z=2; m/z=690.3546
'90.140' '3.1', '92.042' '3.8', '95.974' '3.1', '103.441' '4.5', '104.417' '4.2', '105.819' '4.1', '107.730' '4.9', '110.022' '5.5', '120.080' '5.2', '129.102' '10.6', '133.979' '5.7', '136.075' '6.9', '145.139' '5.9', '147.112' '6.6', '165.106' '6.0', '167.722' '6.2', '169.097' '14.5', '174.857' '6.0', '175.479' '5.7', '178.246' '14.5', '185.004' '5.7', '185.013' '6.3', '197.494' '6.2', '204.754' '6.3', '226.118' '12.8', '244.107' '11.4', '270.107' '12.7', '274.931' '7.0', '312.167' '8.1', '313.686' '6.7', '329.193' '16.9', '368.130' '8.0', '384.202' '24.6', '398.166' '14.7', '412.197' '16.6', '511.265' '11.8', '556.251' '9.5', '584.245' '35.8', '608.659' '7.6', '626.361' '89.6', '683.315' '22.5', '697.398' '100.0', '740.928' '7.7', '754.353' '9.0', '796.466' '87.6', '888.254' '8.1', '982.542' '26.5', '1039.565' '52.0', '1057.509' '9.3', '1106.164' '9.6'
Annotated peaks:
y3 +PGR 329.19
y6 +PVT 626.36
y7 +A 697.40
y8 +V 796.47
y9 +W 982.54
y10 +G 1039.57
b3 +GDP 270.11
b5 +AG 398.17
b6 +W 584.25
b7 +V 683.32
b8 +A 754.35
y3-NH3 312.17
a6 556.25
int(PA) 169.10
int(PAG) 226.12
int(GW) 244.11
int(PAGW) 412.20
int(PAGWV) 511.27
Rank 1: GDPAGWVAPVTPGR
Chance of being right: 99%
Elemental formula: C62H94N18O18
Explained intensity: 71%
Bond coverage: 7 of 13
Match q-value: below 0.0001
Taxon: Prevotella intermedia
Residues whose order the peaks leave open: G1-P3, P9-T11, P12-R14

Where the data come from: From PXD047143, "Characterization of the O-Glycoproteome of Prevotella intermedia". This sample is of Prevotella intermedia ATCC 25611 = DSM 20706 origin. The digestion used trypsin. Spectrometer: Orbitrap Fusion Lumos.